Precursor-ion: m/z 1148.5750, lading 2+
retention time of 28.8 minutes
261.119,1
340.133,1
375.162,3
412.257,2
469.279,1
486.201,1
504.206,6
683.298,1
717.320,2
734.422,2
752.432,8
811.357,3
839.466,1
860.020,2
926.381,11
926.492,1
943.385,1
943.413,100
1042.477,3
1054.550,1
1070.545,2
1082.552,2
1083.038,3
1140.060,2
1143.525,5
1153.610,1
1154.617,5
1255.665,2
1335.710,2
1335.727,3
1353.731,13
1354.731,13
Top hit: LAVQGPSVSSQVTVPENVENQN
Est. probability: 0.99
Next best: none
Elemental formula: C96H158N28O37
Calculated mass: 2295.1343 Da
Precursor mass error: +0.5 ppm
Explained intensity: 89%
Cleavages seen: 13 of 21
From protein: Low-density lipoprotein receptor-related protein 2 (Lrp2, A2ARV4)
Organism: Mus musculus
Residues whose order the peaks leave open: L1-Q4, P6-V8, P15-E16, N17-V18, Q21-N22
Peak labels:
261.119,1 y(2)
340.133,1 n/a
375.162,3 y(3)
412.257,2 b(4)
469.279,1 b(5)
486.201,1 y(4)-H2O
504.206,6 y(4)
683.298,1 int. PENVEN
717.320,2 y(6)
734.422,2 b(8)-H2O
752.432,8 b(8)
811.357,3 n/a
839.466,1 b(9)
860.020,2 n/a
926.381,11 y(8)-NH3
926.492,1 b(10)
943.385,1 n/a
943.413,100 y(8)
1042.477,3 y(9)
1054.550,1 b(11)
1070.545,2 n/a
1082.552,2 n/a
1083.038,3 n/a
1140.060,2 precursor-NH3(2+)
1143.525,5 y(10)
1153.610,1 b(12)
1154.617,5 n/a
1255.665,2 n/a
1335.710,2 n/a
1335.727,3 b(14)-H2O
1353.731,13 b(14)
1354.731,13 b(14) isotope

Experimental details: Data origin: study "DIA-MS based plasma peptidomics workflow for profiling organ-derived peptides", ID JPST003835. The sample analysed here came from Mus musculus. Experimental condition: material: kidney; extract: endogenous peptide extract. Undigested sample; no protease applied. Acquisition instrument: timsTOF HT.